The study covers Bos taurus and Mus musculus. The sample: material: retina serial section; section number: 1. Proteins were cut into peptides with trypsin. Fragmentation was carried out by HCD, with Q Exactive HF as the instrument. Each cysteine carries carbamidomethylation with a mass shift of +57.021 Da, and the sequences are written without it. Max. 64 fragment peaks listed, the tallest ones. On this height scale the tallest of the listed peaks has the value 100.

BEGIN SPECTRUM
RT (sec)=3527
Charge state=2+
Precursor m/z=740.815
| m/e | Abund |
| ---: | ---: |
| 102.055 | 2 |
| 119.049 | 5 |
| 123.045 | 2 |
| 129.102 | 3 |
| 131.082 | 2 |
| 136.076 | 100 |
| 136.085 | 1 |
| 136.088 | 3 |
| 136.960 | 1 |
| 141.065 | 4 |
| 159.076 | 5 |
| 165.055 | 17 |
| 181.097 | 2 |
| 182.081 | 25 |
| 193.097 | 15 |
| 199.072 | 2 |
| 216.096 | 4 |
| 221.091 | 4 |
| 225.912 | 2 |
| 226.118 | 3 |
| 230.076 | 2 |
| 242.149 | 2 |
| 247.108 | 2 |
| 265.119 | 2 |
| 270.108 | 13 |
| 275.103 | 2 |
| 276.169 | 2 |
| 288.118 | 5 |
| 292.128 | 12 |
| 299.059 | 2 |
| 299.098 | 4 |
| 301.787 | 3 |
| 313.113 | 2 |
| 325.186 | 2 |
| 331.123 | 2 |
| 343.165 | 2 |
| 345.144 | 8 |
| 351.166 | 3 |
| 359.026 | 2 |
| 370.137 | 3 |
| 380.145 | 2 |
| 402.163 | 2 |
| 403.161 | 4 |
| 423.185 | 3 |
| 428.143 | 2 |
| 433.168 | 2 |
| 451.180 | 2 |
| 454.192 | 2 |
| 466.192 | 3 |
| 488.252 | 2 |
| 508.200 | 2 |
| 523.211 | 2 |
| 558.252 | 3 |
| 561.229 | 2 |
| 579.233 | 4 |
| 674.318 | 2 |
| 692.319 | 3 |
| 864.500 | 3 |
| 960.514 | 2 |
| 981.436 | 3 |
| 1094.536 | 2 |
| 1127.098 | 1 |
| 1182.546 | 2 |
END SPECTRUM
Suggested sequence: ASEYQLNDSAGYY
Match confidence: high, 99%
Modifications: none | Matched intensity: 70% | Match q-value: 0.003 | Peptide ends: one end was not made by the enzyme | Order not shown by the fragments: A1-S2, N7-A10
Ion assignments:
182.081  y1
345.144  y2
402.163  y3
159.076  b2
288.118  b3
451.180  b4
579.233  b5
692.319  b6
141.065  b2-H2O
270.108  b3-H2O
433.168  b4-H2O
561.229  b5-H2O
674.318  b6-H2O
131.082  a2
423.185  a4
193.097  internal GY-CO
216.096  internal SAG
221.091  internal GY
230.076  internal ND
242.149  internal QL
292.128  internal YQ
331.123  internal DSAG
380.145  internal SEY
508.200  internal SEYQ
102.055  immonium E
136.076  immonium Y